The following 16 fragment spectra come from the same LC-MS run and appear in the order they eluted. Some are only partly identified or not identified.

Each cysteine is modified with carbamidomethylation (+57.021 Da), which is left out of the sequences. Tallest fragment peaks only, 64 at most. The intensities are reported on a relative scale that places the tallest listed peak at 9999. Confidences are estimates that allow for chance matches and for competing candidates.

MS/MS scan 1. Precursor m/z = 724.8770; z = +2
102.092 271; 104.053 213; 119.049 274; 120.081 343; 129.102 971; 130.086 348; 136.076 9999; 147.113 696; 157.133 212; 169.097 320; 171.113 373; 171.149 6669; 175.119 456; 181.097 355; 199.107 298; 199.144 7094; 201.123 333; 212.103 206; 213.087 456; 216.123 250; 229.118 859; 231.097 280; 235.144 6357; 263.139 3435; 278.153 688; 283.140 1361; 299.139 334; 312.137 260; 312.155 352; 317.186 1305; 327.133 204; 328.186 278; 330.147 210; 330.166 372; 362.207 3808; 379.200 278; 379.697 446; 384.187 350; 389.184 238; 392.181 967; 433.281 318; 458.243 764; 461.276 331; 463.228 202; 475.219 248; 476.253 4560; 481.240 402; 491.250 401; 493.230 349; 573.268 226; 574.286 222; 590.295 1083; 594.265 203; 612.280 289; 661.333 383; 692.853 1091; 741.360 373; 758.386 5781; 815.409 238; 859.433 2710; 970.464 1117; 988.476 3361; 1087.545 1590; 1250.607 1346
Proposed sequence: no peptide assigned
Measured neutral mass: 1447.739 Da

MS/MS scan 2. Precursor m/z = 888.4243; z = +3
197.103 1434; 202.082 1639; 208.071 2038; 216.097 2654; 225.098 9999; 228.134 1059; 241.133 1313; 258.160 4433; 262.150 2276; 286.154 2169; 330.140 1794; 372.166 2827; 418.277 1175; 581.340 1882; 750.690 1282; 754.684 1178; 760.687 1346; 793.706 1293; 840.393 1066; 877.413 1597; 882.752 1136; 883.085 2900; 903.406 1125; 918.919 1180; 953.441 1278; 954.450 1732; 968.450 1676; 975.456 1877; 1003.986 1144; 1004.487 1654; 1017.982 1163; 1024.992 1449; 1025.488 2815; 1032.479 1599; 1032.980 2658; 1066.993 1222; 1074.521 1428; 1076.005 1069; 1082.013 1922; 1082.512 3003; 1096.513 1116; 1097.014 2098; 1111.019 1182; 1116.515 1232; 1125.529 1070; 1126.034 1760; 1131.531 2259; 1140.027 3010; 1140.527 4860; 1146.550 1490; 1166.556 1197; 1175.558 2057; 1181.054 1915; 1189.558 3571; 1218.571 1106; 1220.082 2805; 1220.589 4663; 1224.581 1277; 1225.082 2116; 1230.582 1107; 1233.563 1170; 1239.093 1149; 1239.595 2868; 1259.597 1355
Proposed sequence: no confident match
Measured neutral mass: 2662.251 Da

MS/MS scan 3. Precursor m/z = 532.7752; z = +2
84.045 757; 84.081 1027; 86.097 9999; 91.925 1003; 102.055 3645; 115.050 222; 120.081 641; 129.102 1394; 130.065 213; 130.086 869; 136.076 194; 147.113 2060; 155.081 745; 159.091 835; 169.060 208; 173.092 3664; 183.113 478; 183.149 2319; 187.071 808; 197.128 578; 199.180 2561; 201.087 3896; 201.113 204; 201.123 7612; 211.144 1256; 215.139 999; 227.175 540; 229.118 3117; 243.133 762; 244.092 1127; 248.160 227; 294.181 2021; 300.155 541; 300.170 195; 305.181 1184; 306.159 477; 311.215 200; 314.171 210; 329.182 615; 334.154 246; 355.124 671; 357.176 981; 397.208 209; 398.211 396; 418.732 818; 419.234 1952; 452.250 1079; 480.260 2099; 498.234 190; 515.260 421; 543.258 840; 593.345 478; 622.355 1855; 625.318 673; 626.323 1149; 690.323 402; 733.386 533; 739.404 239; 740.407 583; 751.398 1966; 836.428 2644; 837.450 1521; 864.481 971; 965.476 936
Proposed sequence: VEGGEIWFK [95%]
Cleavages seen: 6 of 8 | Taxon: Coprothermobacter proteolyticus | Measured neutral mass: 1063.536 Da
Peak labels:
| m/z | ion |
|---|---|
| 84.045 | Imm-E-H2O |
| 84.081 | Imm-K-NH3 |
| 86.097 | Imm-L/I |
| 102.055 | Imm-E |
| 115.050 | int GG |
| 120.081 | Imm-F |
| 129.102 | y1-H2O |
| 130.086 | y1-NH3 |
| 147.113 | y1 |
| 159.091 | Imm-W |
| 169.060 | int EG-H2O |
| 187.071 | int EG |
| 201.123 | a2 |
| 215.139 | int EI-CO |
| 229.118 | b2 |
| 243.133 | int EI |
| 244.092 | int EGG |
| 294.181 | y2 |
| 300.155 | int GEI |
| 300.170 | int IW |
| 306.159 | int WF-CO |
| 334.154 | int WF |
| 357.176 | int GGEI |
| 480.260 | y3 |
| 593.345 | y4 |
| 836.428 | y7 |
| 965.476 | y8 |

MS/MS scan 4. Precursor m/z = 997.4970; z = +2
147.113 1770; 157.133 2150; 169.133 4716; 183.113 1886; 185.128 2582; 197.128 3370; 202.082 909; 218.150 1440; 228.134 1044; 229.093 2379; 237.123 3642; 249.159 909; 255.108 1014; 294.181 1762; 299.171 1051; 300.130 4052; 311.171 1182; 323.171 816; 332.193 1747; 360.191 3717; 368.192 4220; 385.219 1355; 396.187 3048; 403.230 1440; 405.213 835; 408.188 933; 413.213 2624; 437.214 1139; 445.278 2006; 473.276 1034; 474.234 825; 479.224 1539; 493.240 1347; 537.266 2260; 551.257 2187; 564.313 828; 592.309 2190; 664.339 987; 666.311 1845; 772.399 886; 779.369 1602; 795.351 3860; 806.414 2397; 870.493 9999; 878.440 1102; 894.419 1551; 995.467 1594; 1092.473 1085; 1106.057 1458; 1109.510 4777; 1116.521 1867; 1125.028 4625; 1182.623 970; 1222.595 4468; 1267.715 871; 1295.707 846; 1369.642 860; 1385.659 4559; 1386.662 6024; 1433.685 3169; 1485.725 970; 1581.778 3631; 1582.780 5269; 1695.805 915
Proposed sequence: IAGGVPVYINTNEEENFK [90%]
Cleavages seen: 7 of 17 | Taxon: Tepidimicrobium xylanilyticum | Measured neutral mass: 1992.979 Da
Peak labels:
| m/z | ion |
|---|---|
| 147.113 | y1 |
| 157.133 | a2 |
| 185.128 | b2 |
| 294.181 | y2 |
| 299.171 | b4 |
| 311.171 | int GGVP |
| 360.191 | int PVY |
| 473.276 | int PVYI |
| 537.266 | y4 |
| 666.311 | y5 |
| 795.351 | y6 |
| 1182.623 | b12-NH3 |

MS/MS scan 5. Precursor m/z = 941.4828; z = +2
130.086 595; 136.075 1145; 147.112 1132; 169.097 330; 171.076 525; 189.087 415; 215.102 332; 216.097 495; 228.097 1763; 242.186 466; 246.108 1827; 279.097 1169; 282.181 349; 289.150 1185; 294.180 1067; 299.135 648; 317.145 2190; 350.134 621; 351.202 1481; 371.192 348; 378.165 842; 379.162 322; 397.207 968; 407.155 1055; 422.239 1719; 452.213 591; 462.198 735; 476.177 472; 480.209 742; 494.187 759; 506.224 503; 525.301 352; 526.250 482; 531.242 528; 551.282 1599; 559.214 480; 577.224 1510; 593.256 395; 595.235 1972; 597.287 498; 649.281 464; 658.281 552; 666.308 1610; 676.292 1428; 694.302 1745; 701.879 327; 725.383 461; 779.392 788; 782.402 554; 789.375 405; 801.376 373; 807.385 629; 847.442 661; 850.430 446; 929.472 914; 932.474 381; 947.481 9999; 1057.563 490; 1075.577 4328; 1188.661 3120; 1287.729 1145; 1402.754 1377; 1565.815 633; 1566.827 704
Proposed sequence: unknown
Measured neutral mass: 1880.951 Da

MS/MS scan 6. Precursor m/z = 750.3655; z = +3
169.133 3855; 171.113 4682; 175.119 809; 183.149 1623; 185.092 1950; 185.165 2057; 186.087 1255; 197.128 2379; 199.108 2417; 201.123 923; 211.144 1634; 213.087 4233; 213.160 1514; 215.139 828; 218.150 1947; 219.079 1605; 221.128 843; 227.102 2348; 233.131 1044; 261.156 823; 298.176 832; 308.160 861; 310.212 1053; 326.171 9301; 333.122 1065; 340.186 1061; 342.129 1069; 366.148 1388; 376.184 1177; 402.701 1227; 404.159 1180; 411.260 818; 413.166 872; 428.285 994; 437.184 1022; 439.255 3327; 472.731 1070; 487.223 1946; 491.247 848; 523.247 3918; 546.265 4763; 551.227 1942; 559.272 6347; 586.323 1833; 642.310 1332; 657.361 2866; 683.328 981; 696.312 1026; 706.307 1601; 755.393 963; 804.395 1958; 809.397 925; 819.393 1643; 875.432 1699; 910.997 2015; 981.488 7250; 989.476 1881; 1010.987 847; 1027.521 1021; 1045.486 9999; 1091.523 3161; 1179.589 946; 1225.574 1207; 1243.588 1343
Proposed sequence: not identified
Measured neutral mass: 2248.075 Da

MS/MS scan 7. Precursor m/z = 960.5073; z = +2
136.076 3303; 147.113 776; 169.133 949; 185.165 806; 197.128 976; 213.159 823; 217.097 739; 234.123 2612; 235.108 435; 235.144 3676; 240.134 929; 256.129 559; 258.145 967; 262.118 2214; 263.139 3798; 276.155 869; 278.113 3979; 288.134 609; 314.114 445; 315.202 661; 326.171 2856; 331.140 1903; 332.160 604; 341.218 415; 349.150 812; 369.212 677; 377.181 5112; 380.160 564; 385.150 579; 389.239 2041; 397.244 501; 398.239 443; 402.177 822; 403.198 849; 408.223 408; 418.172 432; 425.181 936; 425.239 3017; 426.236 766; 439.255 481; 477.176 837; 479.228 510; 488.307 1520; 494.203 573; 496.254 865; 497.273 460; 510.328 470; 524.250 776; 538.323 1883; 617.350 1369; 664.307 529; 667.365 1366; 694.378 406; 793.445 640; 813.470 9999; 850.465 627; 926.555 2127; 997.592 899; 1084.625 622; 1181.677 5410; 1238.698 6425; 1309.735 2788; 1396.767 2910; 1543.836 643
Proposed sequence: not identified
Measured neutral mass: 1919.000 Da

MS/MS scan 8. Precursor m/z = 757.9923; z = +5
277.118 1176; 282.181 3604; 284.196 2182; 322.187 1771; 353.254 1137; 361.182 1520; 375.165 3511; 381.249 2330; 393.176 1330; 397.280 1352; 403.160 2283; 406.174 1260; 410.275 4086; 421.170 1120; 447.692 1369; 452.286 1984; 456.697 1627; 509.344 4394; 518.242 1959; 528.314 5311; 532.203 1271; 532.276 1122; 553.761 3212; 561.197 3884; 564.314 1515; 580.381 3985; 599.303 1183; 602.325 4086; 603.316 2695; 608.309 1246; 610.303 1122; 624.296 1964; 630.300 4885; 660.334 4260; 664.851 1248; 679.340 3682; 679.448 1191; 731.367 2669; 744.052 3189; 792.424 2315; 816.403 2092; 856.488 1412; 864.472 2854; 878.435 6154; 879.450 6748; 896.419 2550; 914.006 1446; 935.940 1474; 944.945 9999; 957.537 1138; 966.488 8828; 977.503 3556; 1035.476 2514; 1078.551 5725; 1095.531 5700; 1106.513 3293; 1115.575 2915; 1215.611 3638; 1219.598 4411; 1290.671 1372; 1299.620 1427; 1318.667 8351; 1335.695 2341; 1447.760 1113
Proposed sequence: not identified
Measured neutral mass: 3784.925 Da

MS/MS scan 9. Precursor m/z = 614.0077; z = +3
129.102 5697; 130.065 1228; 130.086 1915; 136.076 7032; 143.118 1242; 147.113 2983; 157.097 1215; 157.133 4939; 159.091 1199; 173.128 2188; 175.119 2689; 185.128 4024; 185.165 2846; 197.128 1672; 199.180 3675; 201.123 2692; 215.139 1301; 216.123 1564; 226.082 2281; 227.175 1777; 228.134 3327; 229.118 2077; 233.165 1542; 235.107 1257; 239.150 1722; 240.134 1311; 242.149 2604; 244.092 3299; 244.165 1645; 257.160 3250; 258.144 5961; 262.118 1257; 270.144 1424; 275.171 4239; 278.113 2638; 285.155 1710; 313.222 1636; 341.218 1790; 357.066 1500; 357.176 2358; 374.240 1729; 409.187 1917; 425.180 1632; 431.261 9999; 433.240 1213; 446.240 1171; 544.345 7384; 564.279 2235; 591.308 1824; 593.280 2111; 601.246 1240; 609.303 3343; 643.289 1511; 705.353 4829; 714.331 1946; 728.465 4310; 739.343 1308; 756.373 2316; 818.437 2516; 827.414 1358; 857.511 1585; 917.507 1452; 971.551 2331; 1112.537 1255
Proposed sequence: no reliable match
Measured neutral mass: 1839.001 Da

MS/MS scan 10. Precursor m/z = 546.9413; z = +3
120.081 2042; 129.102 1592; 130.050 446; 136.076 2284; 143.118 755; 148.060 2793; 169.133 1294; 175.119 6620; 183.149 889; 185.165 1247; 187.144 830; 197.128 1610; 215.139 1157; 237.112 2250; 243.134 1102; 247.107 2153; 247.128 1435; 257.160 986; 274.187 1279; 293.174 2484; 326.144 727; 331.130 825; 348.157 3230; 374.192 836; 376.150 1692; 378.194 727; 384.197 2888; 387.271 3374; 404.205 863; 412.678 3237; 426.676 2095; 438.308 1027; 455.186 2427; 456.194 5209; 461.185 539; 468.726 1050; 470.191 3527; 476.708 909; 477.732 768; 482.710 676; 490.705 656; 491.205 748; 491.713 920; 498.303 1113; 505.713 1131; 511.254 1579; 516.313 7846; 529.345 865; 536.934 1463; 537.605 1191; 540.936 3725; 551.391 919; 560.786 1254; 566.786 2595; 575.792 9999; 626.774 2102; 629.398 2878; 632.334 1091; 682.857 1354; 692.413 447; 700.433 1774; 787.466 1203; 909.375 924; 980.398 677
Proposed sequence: unidentified
Measured neutral mass: 1637.802 Da

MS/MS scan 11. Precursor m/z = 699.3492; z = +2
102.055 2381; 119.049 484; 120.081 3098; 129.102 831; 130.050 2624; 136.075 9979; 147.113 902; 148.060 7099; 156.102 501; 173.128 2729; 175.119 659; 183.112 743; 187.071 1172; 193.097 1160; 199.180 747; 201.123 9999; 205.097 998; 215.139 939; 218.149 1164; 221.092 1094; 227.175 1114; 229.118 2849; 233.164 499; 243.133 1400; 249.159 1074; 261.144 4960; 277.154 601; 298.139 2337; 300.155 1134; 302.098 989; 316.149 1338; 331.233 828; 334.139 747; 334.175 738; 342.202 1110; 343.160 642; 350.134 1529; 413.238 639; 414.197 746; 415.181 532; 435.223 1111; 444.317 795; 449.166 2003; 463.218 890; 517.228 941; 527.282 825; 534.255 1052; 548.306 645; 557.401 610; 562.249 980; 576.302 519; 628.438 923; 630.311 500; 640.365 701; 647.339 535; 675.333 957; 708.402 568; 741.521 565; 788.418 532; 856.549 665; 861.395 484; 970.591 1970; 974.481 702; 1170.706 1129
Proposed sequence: FGEDILLEGYIE [98%]
Cleavages seen: 9 of 11 | Taxon: Acetivibrio thermocellus | Measured neutral mass: 1396.684 Da
Peak labels:
| m/z | ion |
|---|---|
| 102.055 | Imm-E |
| 120.081 | Imm-F |
| 130.050 | y1-H2O |
| 136.075 | Imm-Y |
| 148.060 | y1 |
| 205.097 | b2 |
| 243.133 | y2-H2O |
| 261.144 | y2 |
| 300.155 | int LEG |
| 302.098 | int GED |
| 334.139 | b3 |
| 334.175 | int GYI |
| 342.202 | int DIL |
| 350.134 | int EGY |
| 413.238 | int LLEG |
| 415.181 | int GEDI |
| 449.166 | b4 |
| 463.218 | y4-H2O |
| 534.255 | a5 |
| 562.249 | b5 |
| 647.339 | a6 |
| 675.333 | b6 |
| 788.418 | b7 |
| 974.481 | b9 |
Probable co-eluting peptide: DISINDLALLIAK (2+, m/z 699.92): y1 147.113, y2 218.149, b2 229.118, b3 316.149, y3 331.233, y4 444.317, y5 557.401, y6 628.438, y7 741.521, y8 856.549, y9 970.591, y11 1170.706

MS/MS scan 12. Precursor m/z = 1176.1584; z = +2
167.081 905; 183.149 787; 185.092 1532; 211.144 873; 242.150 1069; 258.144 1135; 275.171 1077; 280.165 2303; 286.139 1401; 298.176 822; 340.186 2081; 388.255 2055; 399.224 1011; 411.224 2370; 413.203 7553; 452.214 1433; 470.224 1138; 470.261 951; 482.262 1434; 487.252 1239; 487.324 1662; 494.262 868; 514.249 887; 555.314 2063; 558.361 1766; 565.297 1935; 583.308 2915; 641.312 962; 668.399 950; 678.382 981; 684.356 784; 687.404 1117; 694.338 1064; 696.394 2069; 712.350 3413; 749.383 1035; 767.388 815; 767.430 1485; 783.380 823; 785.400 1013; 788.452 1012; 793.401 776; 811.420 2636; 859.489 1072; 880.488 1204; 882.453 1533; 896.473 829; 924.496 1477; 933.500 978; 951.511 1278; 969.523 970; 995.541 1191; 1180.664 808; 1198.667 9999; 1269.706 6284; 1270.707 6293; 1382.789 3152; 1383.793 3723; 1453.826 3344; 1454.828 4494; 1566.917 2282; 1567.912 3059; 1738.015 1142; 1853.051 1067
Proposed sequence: unassigned
Measured neutral mass: 2350.302 Da

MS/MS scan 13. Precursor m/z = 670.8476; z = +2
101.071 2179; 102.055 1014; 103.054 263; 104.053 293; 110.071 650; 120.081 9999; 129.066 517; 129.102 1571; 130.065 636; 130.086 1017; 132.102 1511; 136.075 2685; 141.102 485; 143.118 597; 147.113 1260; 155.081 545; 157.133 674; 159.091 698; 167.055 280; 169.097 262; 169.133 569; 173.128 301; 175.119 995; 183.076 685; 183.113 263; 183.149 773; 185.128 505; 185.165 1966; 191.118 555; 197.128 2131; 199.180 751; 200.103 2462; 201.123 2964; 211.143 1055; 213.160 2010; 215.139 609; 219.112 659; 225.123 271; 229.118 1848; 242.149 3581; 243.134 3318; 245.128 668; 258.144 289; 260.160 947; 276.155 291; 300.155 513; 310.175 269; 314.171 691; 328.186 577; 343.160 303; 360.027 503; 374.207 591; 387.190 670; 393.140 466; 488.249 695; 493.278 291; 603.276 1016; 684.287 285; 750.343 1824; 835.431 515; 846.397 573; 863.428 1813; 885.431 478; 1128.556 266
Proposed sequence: unidentified
Measured neutral mass: 1339.681 Da

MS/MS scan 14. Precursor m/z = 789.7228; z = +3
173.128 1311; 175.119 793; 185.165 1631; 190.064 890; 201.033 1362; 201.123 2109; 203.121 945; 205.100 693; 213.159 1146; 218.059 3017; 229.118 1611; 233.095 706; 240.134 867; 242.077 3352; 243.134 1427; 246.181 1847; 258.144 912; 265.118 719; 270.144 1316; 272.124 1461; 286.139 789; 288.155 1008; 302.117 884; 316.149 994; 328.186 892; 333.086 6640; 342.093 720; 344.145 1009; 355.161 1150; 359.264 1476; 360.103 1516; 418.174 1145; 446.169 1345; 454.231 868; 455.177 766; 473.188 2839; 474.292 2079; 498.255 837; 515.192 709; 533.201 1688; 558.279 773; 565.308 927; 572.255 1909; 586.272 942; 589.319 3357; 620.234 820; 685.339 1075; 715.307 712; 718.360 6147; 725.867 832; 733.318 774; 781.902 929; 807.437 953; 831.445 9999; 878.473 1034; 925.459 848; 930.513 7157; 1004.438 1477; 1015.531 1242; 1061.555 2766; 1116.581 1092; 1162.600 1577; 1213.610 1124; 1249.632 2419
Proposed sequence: no peptide assigned
Measured neutral mass: 2366.147 Da

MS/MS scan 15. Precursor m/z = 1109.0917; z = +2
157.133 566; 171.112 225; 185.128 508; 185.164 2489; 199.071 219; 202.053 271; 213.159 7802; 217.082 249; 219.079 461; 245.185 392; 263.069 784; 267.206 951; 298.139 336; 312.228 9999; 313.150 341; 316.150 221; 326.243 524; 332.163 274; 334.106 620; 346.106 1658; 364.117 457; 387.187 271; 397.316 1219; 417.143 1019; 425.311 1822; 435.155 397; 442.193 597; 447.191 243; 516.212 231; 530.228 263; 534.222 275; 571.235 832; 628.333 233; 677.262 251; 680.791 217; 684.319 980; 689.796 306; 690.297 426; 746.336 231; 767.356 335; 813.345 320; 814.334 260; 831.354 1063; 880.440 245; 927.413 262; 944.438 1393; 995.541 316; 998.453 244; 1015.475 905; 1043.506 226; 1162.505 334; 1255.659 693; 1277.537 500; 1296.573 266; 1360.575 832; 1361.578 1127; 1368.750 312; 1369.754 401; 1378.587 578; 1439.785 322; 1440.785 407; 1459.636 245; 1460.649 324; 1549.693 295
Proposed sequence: no peptide assigned
Measured neutral mass: 2216.169 Da

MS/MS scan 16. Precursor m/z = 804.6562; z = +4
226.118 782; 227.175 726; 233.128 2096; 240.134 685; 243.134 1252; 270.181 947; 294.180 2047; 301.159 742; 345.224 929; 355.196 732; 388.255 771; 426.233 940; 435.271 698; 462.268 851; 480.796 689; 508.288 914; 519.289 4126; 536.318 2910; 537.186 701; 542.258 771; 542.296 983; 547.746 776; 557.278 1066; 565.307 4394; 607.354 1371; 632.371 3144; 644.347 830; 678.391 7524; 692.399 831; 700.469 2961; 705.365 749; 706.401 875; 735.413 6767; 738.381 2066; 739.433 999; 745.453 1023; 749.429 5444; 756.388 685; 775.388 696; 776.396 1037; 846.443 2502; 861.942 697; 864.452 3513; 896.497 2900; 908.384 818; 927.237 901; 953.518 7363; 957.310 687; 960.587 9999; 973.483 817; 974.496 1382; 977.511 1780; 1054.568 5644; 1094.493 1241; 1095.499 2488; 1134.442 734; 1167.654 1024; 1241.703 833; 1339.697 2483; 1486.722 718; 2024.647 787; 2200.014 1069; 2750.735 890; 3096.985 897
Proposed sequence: unidentified
Measured neutral mass: 3214.596 Da

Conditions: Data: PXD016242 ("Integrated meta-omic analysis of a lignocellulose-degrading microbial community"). Conditions of this sample: organism: SEM1b microbial consortium (Ruminiclostridium thermocellum, Coprothermobacter proteolyticus, Methanothermobacter thermautotrophicus and others); material: cells from culture; medium: spruce cellulose medium; time: 13 h. The peptides result from digestion with trypsin. Fragmentation by HCD; spectra measured on Q Exactive.